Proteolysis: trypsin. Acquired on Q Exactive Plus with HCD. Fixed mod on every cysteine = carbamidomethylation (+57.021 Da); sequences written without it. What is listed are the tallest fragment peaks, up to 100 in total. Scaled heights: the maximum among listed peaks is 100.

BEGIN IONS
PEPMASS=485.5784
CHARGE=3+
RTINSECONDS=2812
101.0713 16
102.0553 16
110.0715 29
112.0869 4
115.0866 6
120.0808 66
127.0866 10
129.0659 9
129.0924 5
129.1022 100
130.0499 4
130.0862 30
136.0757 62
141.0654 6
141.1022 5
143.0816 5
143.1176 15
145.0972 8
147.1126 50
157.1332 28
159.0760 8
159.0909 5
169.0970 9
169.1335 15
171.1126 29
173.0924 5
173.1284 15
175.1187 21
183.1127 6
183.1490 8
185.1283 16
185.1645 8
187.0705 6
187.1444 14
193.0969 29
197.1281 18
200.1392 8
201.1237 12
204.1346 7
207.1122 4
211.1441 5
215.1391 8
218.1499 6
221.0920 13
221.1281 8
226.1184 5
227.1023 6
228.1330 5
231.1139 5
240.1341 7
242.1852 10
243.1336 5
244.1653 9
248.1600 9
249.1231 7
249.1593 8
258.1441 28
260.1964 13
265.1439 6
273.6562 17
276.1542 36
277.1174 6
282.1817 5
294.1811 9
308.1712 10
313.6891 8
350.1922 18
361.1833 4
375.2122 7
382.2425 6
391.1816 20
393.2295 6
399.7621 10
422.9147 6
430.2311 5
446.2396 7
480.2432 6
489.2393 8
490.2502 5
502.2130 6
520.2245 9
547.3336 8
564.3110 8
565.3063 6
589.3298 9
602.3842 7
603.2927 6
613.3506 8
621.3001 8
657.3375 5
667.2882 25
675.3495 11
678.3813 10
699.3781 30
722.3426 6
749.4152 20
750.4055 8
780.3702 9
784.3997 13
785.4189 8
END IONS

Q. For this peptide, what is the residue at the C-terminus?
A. K = lysine.

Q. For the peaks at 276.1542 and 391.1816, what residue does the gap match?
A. Between the peaks lies a gap of 115.0274, matching aspartate (D), for which the residue mass is 115.0269.

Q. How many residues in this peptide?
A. Peptide length = 12 residues.

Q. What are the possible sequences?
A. KIGM[+15.9949]TQIFEDEK
Confidence: 99%

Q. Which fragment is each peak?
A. y1 +K at 147.1126, y2 +E at 276.1542, y3 +D at 391.1816, y4 +E at 520.2245, y5 +F at 667.2882, y6 +I at 780.3702, b2 +KI at 242.1852, b4 +GM[+15.9949] at 446.2396, b6 +TQ at 675.3495, y1-H2O at 129.1022, y1-NH3 at 130.0862, y2-H2O at 258.1441, y4-H2O at 502.2130, b3-NH3 at 282.1817, b3-H2O++ at 141.1022, b4-CH4SO at 382.2425, b5-H2O++ at 265.1439, b6-H2O at 657.3375, imm(Q) at 101.0713, imm(E) at 102.0553, imm(F) at 120.0808
Further peaks fit a co-eluting peptide: LGHPDTLNQGEFK, charge 3, m/z 485.91; its peaks: b2 at 171.1126, y2 at 294.1811, b3 at 308.1712, y4 at 480.2432, b6 at 621.3001, y6 at 722.3426